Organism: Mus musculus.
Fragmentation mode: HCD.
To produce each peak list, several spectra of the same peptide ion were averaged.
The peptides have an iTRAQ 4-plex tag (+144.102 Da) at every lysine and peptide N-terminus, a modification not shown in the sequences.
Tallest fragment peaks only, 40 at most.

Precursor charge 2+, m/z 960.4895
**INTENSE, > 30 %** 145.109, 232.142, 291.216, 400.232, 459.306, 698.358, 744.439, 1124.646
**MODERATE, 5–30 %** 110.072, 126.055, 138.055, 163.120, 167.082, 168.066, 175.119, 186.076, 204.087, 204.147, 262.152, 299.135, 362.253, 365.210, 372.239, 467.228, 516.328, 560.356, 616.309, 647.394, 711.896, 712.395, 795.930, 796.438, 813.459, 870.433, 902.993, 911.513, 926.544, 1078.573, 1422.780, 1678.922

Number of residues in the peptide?
The peptide has 16 residues.

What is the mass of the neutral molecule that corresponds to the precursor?
First m/z − 1.00728, then × 2: 1918.964 Da.

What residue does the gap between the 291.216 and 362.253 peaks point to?
Gap 71.037: alanine (A), residue mass 71.037.

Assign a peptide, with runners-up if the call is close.
SPAPSNPTLS(ph)PSTPAK
Conf.: firm

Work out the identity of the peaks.
145.11 (whole tag); 204.15 (a1); 232.14 (b1); 291.22 (y1); 299.14 (int. PSN); 362.25 (y2); 372.24 (a3); 400.23 (b3); 459.31 (y3); 467.23 (int. PAPSN); 560.36 (y4); 698.36 (b6); 711.90 (y13-H3PO4²⁺); 712.40 (y13-H3PO4²⁺ iso1); 744.44 (y6); 795.93 (y15-H3PO4²⁺); 796.44 (y15-H3PO4²⁺ iso1); 813.46 (y7-H3PO4); 911.51 (p-H3PO4²⁺); 926.54 (y8-H3PO4); 1078.57 (b10-H3PO4); 1124.65 (y10-H3PO4); 1422.78 (y13-H3PO4)

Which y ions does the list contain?
y1, y2, y3, y4 and y6.

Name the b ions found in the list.
b1, b3 and b6.

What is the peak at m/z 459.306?
That's y3 at m/z 459.306, in other words the last 3 residues (PAK), charge 1+.